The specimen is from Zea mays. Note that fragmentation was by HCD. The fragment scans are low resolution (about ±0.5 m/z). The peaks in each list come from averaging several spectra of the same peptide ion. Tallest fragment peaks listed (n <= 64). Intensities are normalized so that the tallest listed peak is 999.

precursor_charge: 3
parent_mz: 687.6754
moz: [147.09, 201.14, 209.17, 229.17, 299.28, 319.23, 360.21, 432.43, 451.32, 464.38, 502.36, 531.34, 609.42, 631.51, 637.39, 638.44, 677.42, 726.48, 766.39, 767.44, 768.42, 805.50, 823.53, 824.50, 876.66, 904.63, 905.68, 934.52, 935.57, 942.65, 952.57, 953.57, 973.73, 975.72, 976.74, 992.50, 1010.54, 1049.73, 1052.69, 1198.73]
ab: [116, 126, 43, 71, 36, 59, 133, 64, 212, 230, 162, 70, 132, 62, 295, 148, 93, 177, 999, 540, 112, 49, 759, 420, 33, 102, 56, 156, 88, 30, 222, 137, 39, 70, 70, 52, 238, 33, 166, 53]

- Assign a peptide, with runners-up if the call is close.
  1. HLEAWEPFVEPFDGIFK (confidence 0.99)

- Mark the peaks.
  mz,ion
147.09,y1
464.38,y4
726.48,y6
823.53,y7
952.57,y8
1198.73,y10
451.32,b4
637.39,b5
319.23,b5++
766.39,b6
432.43,b7++
1010.54,b8
805.50,y7-H2O
934.52,y8-H2O
992.50,b8-H2O
609.42,a5
638.44,b5 13C
767.44,b6 13C
824.50,y7 13C
935.57,y8-H2O 13C
953.57,y8 13C

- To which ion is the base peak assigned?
  The m/z 766.39 peak is b6, meaning the first 6 residues (HLEAWE), charge 1+.